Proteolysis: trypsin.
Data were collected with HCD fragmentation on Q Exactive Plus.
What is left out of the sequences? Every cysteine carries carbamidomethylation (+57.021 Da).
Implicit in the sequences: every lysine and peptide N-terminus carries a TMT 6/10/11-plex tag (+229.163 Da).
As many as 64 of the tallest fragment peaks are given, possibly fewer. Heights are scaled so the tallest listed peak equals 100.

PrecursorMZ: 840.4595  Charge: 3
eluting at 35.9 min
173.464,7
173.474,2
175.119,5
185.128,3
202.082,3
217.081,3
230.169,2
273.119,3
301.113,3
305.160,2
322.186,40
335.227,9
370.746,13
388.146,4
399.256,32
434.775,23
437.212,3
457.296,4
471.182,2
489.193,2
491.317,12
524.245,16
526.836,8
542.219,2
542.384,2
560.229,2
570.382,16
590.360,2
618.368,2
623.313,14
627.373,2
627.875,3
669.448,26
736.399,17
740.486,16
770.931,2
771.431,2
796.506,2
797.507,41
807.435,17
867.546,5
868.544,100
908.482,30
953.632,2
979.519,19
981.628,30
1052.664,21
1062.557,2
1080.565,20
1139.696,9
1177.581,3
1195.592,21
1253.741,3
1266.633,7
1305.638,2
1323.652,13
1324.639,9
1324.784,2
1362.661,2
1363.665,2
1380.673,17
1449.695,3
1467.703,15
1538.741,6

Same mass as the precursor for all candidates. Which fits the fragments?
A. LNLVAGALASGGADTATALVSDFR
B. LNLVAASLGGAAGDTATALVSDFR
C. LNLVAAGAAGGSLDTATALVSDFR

Option A, LNLVAGALASGGADTATALVSDFR. For the b and y ions, the match counts are 27 for A, 17 for B and 17 for C.

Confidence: high, 99%
Matched peaks:
- b7, 868.544
- b6, 797.507
- y2, 322.186
- y8, 908.482
- b8, 981.628
- b4, 669.448
- b9, 1052.664
- y11, 1195.592
- y10, 1080.565
- y9, 979.519
- y14, 1380.673
- y6, 736.399
- y7, 807.435
- b3, 570.382
- y4, 524.245
- b5, 740.486
- y15, 1467.703
- y5, 623.313
- y13, 1323.652
- b10, 1139.696
- y12, 1266.633
- y16, 1538.741
- y1, 175.119
- b2, 457.296
- internal ASGG, 273.119
- b12, 1253.741
- y3, 437.212
- internal DT, 217.081
- internal AL, 185.128
- y15-H2O, 1449.695
- y11-H2O, 1177.581
- internal GGAD, 301.113
- internal SGG, 202.082
- y10-H2O, 1062.557
- y14-H2O isotope, 1363.665
- y14-H2O, 1362.661
- whole tag, 230.169
- a8, 953.632
- y13-H2O, 1305.638
- a3, 542.384
- b13, 1324.784
- y2-NH3, 305.160